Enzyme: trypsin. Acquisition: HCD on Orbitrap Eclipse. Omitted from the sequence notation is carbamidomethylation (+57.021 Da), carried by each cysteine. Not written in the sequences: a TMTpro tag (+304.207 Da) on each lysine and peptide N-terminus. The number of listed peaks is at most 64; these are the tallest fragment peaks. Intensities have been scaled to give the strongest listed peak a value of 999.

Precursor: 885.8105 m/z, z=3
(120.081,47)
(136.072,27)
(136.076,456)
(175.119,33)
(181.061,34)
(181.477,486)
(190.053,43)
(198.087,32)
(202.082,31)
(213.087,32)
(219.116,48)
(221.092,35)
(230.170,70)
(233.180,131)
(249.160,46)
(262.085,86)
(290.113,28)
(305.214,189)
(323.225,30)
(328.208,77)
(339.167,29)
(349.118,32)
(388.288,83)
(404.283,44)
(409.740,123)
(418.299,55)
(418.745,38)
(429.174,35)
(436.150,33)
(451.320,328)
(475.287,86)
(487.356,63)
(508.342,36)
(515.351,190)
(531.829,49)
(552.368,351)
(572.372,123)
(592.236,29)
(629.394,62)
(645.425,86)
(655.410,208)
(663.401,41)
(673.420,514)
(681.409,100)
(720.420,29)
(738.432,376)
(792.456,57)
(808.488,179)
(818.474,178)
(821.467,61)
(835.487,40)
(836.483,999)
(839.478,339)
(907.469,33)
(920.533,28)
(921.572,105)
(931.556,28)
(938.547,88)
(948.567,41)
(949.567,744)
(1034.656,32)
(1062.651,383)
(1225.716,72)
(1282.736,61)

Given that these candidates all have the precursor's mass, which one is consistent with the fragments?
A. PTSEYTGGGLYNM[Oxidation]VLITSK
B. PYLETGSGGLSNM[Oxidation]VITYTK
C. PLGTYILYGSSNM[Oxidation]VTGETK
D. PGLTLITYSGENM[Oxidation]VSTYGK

C, peptide PLGTYILYGSSNM[Oxidation]VTGETK. The b and y ions that match come to 2 for A, 2 for B, 14 for C and 4 for D.

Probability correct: 0.95
Fragment ions:
- 836.483: b5+
- 949.567: b6+
- 673.420: b4+
- 136.076: imm. Y
- 1062.651: b7+
- 738.432: y4+
- 552.368: y2+
- 839.478: y5+
- 451.320: y1+
- 655.410: b4-H2O+
- 515.351: b2+
- 305.214: intact tag
- 808.488: a5+
- 818.474: b5-H2O+
- 572.372: b3+
- 921.572: a6+
- 681.409: y3+
- 938.547: y6+
- 262.085: NM[Oxidation] internal
- 645.425: a4+
- 1225.716: b8+
- 487.356: a2+
- 821.467: y5-H2O+
- 1282.736: b9+
- 663.401: y3-H2O+
- 221.092: YG internal
- 436.150: SSNM[Oxidation] internal
- 349.118: SNM[Oxidation] internal
- 1034.656: a7+
- 202.082: SN internal
- 720.420: y4-H2O+
- 931.556: b6-H2O+
- 920.533: y6-H2O+